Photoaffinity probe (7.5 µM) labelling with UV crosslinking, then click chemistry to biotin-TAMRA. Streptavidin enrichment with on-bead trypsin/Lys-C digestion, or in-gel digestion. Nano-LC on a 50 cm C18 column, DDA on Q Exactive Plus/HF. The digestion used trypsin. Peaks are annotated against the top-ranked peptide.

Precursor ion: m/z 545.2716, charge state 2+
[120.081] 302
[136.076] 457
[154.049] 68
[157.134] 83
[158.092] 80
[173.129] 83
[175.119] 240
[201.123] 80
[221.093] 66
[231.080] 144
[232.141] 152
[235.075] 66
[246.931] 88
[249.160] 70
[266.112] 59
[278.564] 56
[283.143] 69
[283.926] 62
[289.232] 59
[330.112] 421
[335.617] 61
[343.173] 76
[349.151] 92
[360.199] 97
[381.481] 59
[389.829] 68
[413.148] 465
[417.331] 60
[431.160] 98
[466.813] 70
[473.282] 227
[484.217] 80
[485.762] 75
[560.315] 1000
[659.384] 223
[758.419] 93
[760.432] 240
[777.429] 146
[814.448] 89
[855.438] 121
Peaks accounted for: y1-NH3 = 158.092 | int. TV-CO = 173.129 | y1 = 175.119 | int. TV = 201.123 | y2 = 232.141 | b3-CH4SO = 266.112 | b3 = 330.112 | y3-NH3 = 343.173 | y3 = 360.199 | b4-H2O = 413.148 | b4 = 431.160 | y4 = 473.282 | y5 = 560.315 | y6 = 659.384 | y7 = 760.432
Peptide: (pyro)-QAM(ox)TVSLQGR
Estimated confidence: 0.99
Precursor error: +0.2 ppm
Taxon: Salpingoeca rosetta
Neutral mass: 1088.529 Da
Order not shown by the fragments: Q1-M3